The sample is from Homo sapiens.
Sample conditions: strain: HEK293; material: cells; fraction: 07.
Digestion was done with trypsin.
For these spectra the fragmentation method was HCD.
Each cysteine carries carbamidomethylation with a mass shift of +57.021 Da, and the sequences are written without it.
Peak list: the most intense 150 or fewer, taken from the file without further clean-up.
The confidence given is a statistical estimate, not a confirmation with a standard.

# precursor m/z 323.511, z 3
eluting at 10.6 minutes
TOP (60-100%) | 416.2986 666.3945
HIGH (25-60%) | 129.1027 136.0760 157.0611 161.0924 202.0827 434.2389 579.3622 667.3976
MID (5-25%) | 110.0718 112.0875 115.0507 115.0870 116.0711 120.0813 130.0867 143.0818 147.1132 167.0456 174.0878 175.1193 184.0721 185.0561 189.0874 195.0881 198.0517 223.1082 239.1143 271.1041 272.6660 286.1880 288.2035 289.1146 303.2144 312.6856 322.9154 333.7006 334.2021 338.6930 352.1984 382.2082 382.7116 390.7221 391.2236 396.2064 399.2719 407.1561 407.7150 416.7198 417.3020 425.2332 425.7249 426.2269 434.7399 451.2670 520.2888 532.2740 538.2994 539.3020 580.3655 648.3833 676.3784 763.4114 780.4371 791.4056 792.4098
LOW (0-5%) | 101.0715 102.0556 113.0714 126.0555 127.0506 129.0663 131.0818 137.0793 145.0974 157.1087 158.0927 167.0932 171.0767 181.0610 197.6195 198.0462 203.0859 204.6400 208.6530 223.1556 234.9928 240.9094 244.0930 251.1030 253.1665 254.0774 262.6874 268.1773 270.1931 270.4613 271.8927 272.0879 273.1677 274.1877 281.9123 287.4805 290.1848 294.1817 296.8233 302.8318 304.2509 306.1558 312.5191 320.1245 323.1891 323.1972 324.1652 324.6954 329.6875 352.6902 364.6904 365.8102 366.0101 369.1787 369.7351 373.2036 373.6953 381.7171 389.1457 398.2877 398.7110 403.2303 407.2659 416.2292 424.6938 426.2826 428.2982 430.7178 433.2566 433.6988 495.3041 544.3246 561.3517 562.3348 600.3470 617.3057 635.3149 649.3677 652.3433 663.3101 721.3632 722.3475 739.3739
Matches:
* TSNSYLRK, secure
Modifications: none
Calculated monoisotopic mass: 967.5087 Da
From protein: AP-1 complex subunit gamma-1 (AP1G1, O43747)
Position in protein: 148-155
Taxon: Homo sapiens
Precursor neutral mass: 967.511 Da
Annotated peaks:
112.0875 → imm R-NH3
129.1027 → y1-H2O
130.0867 → y1-NH3
136.0760 → imm Y
137.0793 → imm Y 13C
147.1132 → y1
161.0924 → a2
171.0767 → b2-H2O
174.0878 → SN-CO internal
184.0721 → SN-H2O internal
189.0874 → b2
202.0827 → SN internal
203.0859 → SN internal 13C
208.6530 → y3++
223.1082 → SY-CO internal
251.1030 → SY internal
270.1931 → LR internal
271.1041 → SNS-H2O internal
286.1880 → y2-NH3
289.1146 → SNS internal
290.1848 → y4++
303.2144 → y2
333.7006 → y5++
334.2021 → y5++ 13C
381.7171 → y6-H2O++
382.2082 → y6-NH3++
382.7116 → y6-NH3++ 13C
390.7221 → y6++
391.2236 → y6++ 13C
398.2877 → y3-H2O
399.2719 → y3-NH3
416.2986 → y3
417.3020 → y3 13C
425.2332 → y7-H2O++
425.7249 → y7-NH3++
426.2269 → y7-NH3++ 13C
433.2566 → YLR internal
434.2389 → y7++
434.7399 → y7++ 13C
520.2888 → SYLR internal
561.3517 → y4-H2O
562.3348 → y4-NH3
579.3622 → y4
580.3655 → y4 13C
648.3833 → y5-H2O
649.3677 → y5-NH3
666.3945 → y5
667.3976 → y5 13C
763.4114 → y6-NH3
780.4371 → y6